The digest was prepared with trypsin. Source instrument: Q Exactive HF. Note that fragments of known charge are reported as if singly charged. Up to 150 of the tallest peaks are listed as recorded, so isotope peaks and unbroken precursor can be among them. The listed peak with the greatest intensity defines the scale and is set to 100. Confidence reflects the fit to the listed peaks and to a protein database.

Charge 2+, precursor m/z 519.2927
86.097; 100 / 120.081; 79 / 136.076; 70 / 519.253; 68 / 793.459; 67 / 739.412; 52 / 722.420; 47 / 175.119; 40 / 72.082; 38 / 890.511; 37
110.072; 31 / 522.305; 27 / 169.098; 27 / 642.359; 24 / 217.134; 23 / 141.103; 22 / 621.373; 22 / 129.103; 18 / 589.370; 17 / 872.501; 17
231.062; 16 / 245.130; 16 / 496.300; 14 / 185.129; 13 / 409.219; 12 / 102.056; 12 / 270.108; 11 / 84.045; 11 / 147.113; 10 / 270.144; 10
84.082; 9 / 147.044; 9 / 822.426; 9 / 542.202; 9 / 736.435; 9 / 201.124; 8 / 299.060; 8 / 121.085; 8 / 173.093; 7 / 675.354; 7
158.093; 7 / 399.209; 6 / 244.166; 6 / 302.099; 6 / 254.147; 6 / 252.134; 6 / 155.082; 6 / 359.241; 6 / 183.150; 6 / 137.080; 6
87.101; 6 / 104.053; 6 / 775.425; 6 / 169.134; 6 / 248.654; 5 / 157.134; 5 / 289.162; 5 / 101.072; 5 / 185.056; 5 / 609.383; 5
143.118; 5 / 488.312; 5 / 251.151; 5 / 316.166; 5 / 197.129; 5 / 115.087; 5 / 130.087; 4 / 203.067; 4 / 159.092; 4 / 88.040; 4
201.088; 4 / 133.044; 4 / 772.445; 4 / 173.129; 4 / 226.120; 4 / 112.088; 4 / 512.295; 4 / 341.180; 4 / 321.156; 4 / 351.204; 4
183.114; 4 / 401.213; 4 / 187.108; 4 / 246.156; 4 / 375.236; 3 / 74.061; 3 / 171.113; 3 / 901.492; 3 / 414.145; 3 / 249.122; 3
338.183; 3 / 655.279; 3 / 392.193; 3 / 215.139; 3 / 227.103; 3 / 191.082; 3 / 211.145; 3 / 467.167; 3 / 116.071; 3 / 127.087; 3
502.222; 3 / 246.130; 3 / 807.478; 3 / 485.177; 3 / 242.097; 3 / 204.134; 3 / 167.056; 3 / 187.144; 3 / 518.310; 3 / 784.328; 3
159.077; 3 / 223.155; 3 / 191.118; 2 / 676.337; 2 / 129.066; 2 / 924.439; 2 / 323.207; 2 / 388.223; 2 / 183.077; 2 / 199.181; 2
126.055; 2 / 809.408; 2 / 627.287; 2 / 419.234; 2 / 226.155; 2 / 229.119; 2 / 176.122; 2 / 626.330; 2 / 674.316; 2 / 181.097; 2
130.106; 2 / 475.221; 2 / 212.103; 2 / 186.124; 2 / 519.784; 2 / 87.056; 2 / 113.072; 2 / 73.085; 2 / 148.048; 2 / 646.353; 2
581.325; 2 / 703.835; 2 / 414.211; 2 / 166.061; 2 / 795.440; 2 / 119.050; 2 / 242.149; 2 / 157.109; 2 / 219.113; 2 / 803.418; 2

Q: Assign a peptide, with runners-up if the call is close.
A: {"FPATVLAYR": 0.99}

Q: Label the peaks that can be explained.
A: immonium V at 72.082, immonium V iso1 at 73.085, immonium T at 74.061, immonium L/I at 86.097, immonium L/I iso1 at 87.101, immonium R-NH3 at 112.088, immonium F at 120.081, immonium F iso1 at 121.085, immonium Y at 136.076, immonium Y iso1 at 137.080, PA-CO internal at 141.103, AT-H2O internal at 155.082, y(1)-H2O at 157.109, LA-CO internal at 157.134, y(1)-NH3 at 158.093, PA internal at 169.098, AT internal at 173.093, TV-CO internal at 173.129, y(1) at 175.119, y(1) iso1 at 176.122, TV-H2O internal at 183.114, LA internal at 185.129, TV internal at 201.124, a(2) at 217.134, b(2) at 245.130, b(2) iso1 at 246.130, PAT-H2O internal at 252.134, PAT internal at 270.144, b(3) at 316.166, y(2)-NH3 at 321.156, y(2) at 338.183, y(3)-NH3 at 392.193, y(3) at 409.219, y(4) at 522.305, y(5) at 621.373, y(6) at 722.420, y(7) at 793.459, y(8)-H2O at 872.501, y(8) at 890.511